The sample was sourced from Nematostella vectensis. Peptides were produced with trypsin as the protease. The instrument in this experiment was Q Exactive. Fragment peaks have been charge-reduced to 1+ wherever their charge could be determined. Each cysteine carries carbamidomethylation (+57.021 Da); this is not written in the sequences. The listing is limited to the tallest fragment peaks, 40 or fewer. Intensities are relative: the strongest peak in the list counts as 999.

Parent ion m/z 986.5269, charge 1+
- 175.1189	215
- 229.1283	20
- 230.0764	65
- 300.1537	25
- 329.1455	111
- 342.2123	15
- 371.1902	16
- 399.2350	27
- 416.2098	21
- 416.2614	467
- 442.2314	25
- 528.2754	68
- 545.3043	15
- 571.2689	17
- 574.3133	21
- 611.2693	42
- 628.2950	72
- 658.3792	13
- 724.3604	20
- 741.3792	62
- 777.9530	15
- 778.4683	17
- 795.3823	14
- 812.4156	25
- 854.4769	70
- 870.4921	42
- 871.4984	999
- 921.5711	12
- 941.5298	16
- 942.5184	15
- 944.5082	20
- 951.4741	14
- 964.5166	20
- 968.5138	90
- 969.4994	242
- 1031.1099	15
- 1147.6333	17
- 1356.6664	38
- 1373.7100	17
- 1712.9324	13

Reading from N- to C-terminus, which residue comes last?
R (arginine).

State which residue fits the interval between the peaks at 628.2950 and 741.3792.
gap=113.0842; residue=leucine or isoleucine (L/I); residue mass=113.0841

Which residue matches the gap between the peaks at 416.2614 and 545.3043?
The two peaks differ by 129.0429; this matches glutamate (E), residue mass 129.0426.

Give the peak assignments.
175.1189 is y(1); 416.2614 is y(4); 545.3043 is y(5); 871.4984 is y(8); 230.0764 is b(2); 329.1455 is b(3); 442.2314 is b(4); 571.2689 is b(5); 628.2950 is b(6); 741.3792 is b(7); 812.4156 is b(8); 399.2350 is y(4)-NH3; 528.2754 is y(5)-NH3; 854.4769 is y(8)-NH3; 611.2693 is b(6)-NH3; 795.3823 is b(8)-NH3; 968.5138 is p-H2O; 969.4994 is p-NH3; 300.1537 is int(IEG); 371.1902 is int(EGLA)

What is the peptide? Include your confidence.
DNVIEGLAR
Estimated confidence: secure, 99%

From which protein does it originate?
enoyl-CoA hydratase (NEMVEDRAFT_v1g189124, A7SF39), residues 402 to 410 (shared; other genes: 2).

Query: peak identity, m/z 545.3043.
The identity of the m/z 545.3043 peak is y(5): the last 5 residues (EGLAR), charge 1+.

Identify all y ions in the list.
y1, y4, y5 and y8.